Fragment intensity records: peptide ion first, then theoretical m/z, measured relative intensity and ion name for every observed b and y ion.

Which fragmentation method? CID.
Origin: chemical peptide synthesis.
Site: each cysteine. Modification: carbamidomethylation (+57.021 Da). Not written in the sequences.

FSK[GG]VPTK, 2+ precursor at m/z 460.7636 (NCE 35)
147.113: 5 [y1]
235.108: 22 [b2]
248.160: 5 [y2]
343.713: 22 [y5++]
345.213: 100 [y3]
387.229: 16 [y6++]
387.711: 5 [b6++]
444.282: 46 [y4]
477.246: 18 [b3]
576.314: 58 [b4]
673.367: 2 [b5]
686.420: 71 [y5]
773.452: 27 [y6]
774.414: 17 [b6]

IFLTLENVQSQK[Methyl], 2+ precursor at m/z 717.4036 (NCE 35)
261.160: 20 [b2]
289.187: 4 [y2]
359.198: 3 [y6++]
374.244: 12 [b3]
376.219: 39 [y3]
475.292: 21 [b4]
480.261: 4 [y8++]
504.278: 41 [y4]
530.785: 3 [y9++]
587.327: 40 [y10++]
588.376: 31 [b5]
603.346: 14 [y5]
660.862: 11 [y11++]
831.461: 5 [b7]
846.432: 100 [y7]
930.529: 19 [b8]
959.516: 45 [y8]
1058.588: 28 [b9]
1060.563: 58 [y9]
1145.620: 5 [b10]
1173.647: 29 [y10]
1273.679: 9 [b11]

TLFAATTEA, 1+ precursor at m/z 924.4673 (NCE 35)
421.193: 3 [y4]
492.230: 4 [y5]
504.282: 9 [b5]
563.267: 6 [y6]
605.329: 16 [b6]
706.377: 19 [b7]
710.336: 10 [y7]
835.420: 100 [b8]

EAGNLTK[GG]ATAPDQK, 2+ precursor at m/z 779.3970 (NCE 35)
258.108: 13 [b3]
275.171: 14 [y2]
372.151: 29 [b4]
390.198: 3 [y3]
450.233: 4 [b8++]
485.235: 39 [b5]
486.759: 20 [y8++]
487.251: 100 [y4]
500.757: 7 [b9++]
536.275: 4 [b10++]
537.283: 3 [y9++]
558.288: 34 [y5]
584.801: 6 [b11++]
586.283: 6 [b6]
593.825: 15 [y10++]
642.315: 5 [b12++]
650.846: 11 [y11++]
659.336: 29 [y6]
706.344: 30 [b13++]
714.876: 18 [y13++]
730.373: 81 [y7]
828.421: 30 [b7]
899.458: 13 [b8]
972.511: 16 [y8]
1000.506: 13 [b9]
1071.543: 48 [b10]
1073.559: 76 [y9]
1168.596: 5 [b11]
1186.643: 35 [y10]
1283.623: 15 [b12]
1300.686: 2 [y11]
1411.681: 6 [b13]

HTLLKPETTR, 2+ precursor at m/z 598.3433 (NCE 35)
239.114: 39 [b2]
352.198: 11 [b3]
377.214: 17 [y3]
465.282: 44 [b4]
479.290: 6 [y8++]
529.814: 100 [y9++]
603.310: 44 [y5]
731.405: 61 [y6]
819.472: 6 [b7]
844.489: 61 [y7]
957.573: 100 [y8]
1058.620: 17 [y9]

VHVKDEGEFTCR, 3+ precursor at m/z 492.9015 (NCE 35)
175.119: 1 [y1]
237.135: 30 [b2]
290.166: 1 [b5++]
292.136: 6 [y4++]
335.150: 6 [y2]
336.203: 10 [b3]
354.687: 2 [b6++]
383.198: 2 [b7++]
385.169: 1 [y6++]
436.197: 24 [y3]
447.719: 17 [b8++]
464.298: 2 [b4]
507.203: 4 [y8++]
521.254: 7 [b9++]
571.777: 16 [b10++]
579.325: 2 [b5]
583.266: 31 [y4]
620.785: 100 [y10++]
689.314: 10 [y11++]
708.367: 3 [b6]
712.308: 3 [y5]
765.389: 1 [b7]
769.330: 7 [y6]
894.432: 6 [b8]
898.372: 1 [y7]
1013.399: 4 [y8]

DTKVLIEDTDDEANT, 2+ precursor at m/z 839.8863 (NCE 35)
345.177: 4 [b3]
400.232: 2 [b7++]
434.188: 1 [y4]
444.245: 16 [b4]
457.745: 3 [b8++]
508.269: 2 [b9++]
549.215: 2 [y5]
557.329: 60 [b5]
565.782: 3 [b10++]
623.296: 6 [b11++]
664.242: 5 [y6]
670.413: 92 [b6]
687.817: 4 [b12++]
723.336: 24 [b13++]
731.849: 4 [y13++]
765.290: 14 [y7]
780.357: 100 [b14++]
782.373: 14 [y14++]
799.456: 40 [b7]
880.317: 11 [y8]
914.483: 16 [b8]
1009.359: 51 [y9]
1015.531: 2 [b9]
1122.443: 26 [y10]
1130.558: 2 [b10]
1235.527: 11 [y11]
1334.596: 4 [y12]

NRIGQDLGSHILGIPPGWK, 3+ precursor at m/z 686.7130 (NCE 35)
244.137: 3 [y4++]
271.151: 2 [b2]
333.192: 3 [y2]
342.675: 2 [b6++]
349.205: 1 [y6++]
377.716: 1 [y7++]
390.214: 4 [y3]
399.217: 2 [b7++]
434.258: 1 [y8++]
441.257: 1 [b4]
471.244: 1 [b9++]
487.266: 8 [y4]
490.800: 1 [y9++]
539.773: 95 [b10++]
559.329: 13 [y10++]
569.315: 7 [b5]
584.319: 94 [y5]
596.315: 100 [b11++]
602.846: 6 [y11++]
631.356: 36 [y12++]
652.857: 68 [b12++]
697.403: 15 [y6]
737.910: 63 [b14++]
745.412: 2 [y14++]
754.425: 57 [y7]
786.436: 9 [b15++]
797.426: 6 [b7]
834.963: 3 [b16++]
837.952: 1 [y16++]
854.448: 9 [b8]
863.473: 13 [b17++]
867.509: 91 [y8]
894.494: 6 [y17++]
941.480: 16 [b9]
956.513: 10 [b18++]
980.593: 24 [y9]
1078.539: 6 [b10]
1191.623: 1 [b11]
1261.705: 1 [y12]
1474.812: 1 [b14]